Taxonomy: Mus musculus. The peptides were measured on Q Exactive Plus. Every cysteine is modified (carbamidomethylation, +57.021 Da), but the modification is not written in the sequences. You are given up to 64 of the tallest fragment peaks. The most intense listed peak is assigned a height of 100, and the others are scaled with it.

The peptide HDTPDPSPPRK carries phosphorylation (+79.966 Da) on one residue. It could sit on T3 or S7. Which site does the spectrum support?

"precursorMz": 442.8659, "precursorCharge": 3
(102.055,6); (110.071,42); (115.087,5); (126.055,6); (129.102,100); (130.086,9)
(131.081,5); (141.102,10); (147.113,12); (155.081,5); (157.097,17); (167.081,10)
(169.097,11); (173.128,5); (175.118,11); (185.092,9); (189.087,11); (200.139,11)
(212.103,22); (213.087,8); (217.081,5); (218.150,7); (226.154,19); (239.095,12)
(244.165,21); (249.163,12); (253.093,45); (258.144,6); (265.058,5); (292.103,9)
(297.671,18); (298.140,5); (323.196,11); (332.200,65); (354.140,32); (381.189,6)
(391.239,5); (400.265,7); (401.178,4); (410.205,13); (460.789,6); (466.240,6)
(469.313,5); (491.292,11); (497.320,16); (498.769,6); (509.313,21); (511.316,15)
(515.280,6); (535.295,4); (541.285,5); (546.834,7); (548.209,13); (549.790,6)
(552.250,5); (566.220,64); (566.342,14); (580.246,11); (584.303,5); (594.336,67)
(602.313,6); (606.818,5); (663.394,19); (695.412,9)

Position of the modification: S7. Written out: HDTPDPS(+79.97)PPRK. S7 fits b3 at 354.140, y6^2 at 381.189 and b5 at 566.220; the alternative, T3, fails to.

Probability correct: 98%
Ion assignments: Imm-H (110.07) | y1-H2O (129.10) | y1-NH3 (130.09) | y1 (147.11) | y4^2 (249.16) | b2 (253.09) | y6-H3PO4^2 (332.20) | b3 (354.14) | y6^2 (381.19) | y3 (400.27) | parent-H3PO4^3 (410.21) | y4 (497.32) | b5-H2O (548.21) | b5 (566.22) | y5-H3PO4 (566.34) | y6-H3PO4 (663.39)